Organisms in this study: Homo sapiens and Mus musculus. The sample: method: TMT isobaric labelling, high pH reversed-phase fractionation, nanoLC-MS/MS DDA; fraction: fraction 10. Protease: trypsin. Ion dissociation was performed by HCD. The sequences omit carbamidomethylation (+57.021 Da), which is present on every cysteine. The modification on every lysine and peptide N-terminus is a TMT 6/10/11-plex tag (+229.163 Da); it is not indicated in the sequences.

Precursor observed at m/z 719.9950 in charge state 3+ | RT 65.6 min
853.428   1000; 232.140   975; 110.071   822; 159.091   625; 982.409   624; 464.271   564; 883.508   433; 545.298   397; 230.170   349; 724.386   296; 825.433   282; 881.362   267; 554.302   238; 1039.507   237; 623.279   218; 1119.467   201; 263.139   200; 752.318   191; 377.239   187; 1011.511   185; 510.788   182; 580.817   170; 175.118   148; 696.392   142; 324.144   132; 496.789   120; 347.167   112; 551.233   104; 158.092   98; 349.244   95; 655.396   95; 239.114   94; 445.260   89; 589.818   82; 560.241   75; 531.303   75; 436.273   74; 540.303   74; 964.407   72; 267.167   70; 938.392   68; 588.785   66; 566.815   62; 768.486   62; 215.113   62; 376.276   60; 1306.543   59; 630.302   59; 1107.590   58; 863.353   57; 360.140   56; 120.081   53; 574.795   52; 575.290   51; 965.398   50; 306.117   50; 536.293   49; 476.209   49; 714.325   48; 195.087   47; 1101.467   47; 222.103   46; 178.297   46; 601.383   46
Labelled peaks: 175.118 (y1); 232.140 (y2); 347.167 (y3); 476.209 (y4); 623.279 (y5); 752.318 (y6); 881.362 (y7); 982.409 (y8); 1119.467 (y9); 560.241 (y9++); 377.239 (b1); 464.271 (b2); 724.386 (b4); 853.428 (b5); 1039.507 (b6); 588.785 (b7++); 158.092 (y1-NH3); 215.113 (y2-NH3); 863.353 (y7-H2O); 964.407 (y8-H2O); 1101.467 (y9-H2O); 551.233 (y9-H2O++); 630.302 (b8-H2O++); 349.244 (a1); 436.273 (a2); 696.392 (a4); 825.433 (a5); 1011.511 (a6); 714.325 (parent-NH3+++); 239.114 (internal HT); 324.144 (internal WH); 360.140 (internal TEE); 110.071 (immonium H); 120.081 (immonium F); 159.091 (immonium W); 230.170 (intact tag)
Proposed peptides:
1. FSPYEWHTEEFEDGR (0.99)
Mods: only the fixed ones; Molecular formula: C96[13C]4H133N22[15N]O31; Theoretical neutral mass: 2156.9642 Da; Mass error: -0.5 ppm; Backbone bonds with an ion: 13 of 14; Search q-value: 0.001; Neutral mass: 2156.963 Da